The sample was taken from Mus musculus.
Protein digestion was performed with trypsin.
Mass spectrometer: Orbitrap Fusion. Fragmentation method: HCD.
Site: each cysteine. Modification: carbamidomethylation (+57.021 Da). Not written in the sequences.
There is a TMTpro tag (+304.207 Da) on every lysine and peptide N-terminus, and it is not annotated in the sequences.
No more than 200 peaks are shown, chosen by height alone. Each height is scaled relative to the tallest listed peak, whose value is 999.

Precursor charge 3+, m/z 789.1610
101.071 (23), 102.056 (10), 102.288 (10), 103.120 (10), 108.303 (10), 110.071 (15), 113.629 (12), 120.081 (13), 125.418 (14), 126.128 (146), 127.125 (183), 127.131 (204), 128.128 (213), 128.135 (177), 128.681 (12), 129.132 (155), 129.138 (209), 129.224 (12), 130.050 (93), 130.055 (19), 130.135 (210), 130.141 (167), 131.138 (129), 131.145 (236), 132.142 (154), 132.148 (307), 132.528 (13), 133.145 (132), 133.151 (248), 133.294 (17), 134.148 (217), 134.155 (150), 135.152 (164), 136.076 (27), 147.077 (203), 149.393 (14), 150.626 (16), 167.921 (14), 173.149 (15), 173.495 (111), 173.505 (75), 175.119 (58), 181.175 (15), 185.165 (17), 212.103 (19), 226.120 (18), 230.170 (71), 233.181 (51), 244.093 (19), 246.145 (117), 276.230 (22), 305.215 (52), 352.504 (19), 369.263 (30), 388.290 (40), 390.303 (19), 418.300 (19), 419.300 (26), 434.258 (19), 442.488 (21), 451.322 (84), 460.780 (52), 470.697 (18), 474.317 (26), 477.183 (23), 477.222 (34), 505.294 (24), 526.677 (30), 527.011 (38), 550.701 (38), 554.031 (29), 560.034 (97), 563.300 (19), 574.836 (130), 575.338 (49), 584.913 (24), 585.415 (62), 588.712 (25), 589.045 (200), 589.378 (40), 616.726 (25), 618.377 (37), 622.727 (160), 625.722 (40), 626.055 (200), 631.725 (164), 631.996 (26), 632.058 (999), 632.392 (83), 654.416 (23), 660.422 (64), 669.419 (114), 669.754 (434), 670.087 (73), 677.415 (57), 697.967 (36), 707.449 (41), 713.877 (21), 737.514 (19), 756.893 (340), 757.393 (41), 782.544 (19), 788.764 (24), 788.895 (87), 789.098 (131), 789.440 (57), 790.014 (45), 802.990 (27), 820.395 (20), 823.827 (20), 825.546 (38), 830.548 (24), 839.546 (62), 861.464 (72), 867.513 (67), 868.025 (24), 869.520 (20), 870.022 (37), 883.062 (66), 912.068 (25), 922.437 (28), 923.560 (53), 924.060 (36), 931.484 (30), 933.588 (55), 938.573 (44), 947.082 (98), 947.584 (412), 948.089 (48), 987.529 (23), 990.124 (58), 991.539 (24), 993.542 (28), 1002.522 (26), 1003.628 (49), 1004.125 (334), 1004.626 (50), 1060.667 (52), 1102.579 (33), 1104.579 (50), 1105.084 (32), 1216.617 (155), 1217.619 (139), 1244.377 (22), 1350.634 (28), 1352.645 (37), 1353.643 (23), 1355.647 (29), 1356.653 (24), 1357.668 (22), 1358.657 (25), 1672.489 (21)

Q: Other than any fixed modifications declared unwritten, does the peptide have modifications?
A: No.

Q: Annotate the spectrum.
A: 947.58 -> b10++ | 1004.13 -> b11++ | 132.15 -> reporter ion | 133.15 -> reporter ion | 131.15 -> reporter ion | 134.15 -> reporter ion | 128.13 -> reporter ion | 130.14 -> reporter ion | 129.14 -> reporter ion | 127.13 -> reporter ion | 147.08 -> y1 | 127.13 -> reporter ion | 128.14 -> reporter ion | 130.14 -> reporter ion | 135.15 -> reporter ion | 129.13 -> reporter ion | 132.14 -> reporter ion | 134.16 -> reporter ion | 126.13 -> reporter ion | 133.15 -> reporter ion | 131.14 -> reporter ion | 246.15 -> y2 | 883.06 -> b9++ | 585.42 -> b2++ | 839.55 -> b8++ | 1060.67 -> b12++ | 305.22 -> cleaved tag | 1004.63 -> b11++ M+1 | 948.09 -> b10++ M+1 | 938.57 -> b10-H2O++ | 697.97 -> b5++ | 369.26 -> b1++ | 830.55 -> b8-H2O++ | 101.07 -> immonium Q | 737.51 -> b1 | 226.12 -> internal-PAG | 102.06 -> immonium E

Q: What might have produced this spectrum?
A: KKPAGPSVSELIVQ (confident)

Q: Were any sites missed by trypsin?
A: 1 altogether: after K1.